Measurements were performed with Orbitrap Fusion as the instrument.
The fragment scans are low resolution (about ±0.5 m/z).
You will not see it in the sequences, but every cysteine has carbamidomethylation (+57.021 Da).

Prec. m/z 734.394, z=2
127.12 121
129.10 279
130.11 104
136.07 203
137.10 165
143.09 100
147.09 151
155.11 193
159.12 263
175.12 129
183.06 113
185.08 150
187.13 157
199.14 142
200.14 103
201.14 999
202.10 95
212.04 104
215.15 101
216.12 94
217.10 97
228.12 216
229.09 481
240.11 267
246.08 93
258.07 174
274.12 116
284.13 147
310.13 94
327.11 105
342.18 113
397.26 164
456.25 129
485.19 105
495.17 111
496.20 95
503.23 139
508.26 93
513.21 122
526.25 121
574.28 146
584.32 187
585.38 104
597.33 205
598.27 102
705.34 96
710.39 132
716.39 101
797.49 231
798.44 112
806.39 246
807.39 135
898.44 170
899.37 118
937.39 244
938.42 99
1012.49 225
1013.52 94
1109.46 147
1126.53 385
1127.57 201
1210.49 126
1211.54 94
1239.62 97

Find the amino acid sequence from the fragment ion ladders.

The neutral mass of the precursor (m/z 734.394, 2+) is 1466.773 Da.

In the y series, reading runs from the C-terminus and begins at water plus a proton (19.018):
y(n) 155.11: +136.09 = a gap, not read here
y(n) 284.13: +129.02 = E
y(n) 397.26: +113.13 = L/I
y(n) 526.25: +128.99 = E
y(n) 597.33: +71.08 = A
y(n) 710.39: +113.06 = L/I
y(n) 797.49: +87.10 = S
y(n) 898.44: +100.95 = T
y(n) 1012.49: +114.05 = N
y(n) 1126.53: +114.04 = N
y(n) 1239.62: +113.09 = L/I
From the end of the y ladder to the whole peptide (MH+): 228.16 = maybe D + L/I, or E + V, or M + P, or N + N; order not shown

The b ions, taken from the N-terminus, build up from a proton (1.007):
b2 229.09: +228.08 = maybe D + L/I, or E + V, or M + P, or N + N; order not shown
b3 342.18: +113.09 = L/I
b4 456.25: +114.07 = N

That gives (228.08 Da)LNNTSLAELE(136.09 Da); these steps do not settle the rest. L = Leu or Ile.

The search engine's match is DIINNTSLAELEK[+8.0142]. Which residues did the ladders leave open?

DI accounts for the 228.08 gap (calc. 228.111).
K[+8.0142] accounts for the 136.09 gap (calc. 136.109).
Whole peptide: calculated 1466.771 Da, measured 1466.773.

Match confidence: 0.99
Peak labels:
ion	m/z
y1	155.11
y2	284.13
y3	397.26
y4	526.25
y5	597.33
y6	710.39
y7	797.49
y8	898.44
y9	1012.49
y10	1126.53
y11	1239.62
b2	229.09
b3	342.18
b4	456.25
y4-18	508.26
a2	201.14
y5 isotope	598.27
y7 isotope	798.44
y8 isotope	899.37
y9 isotope	1013.52
y10 isotope	1127.57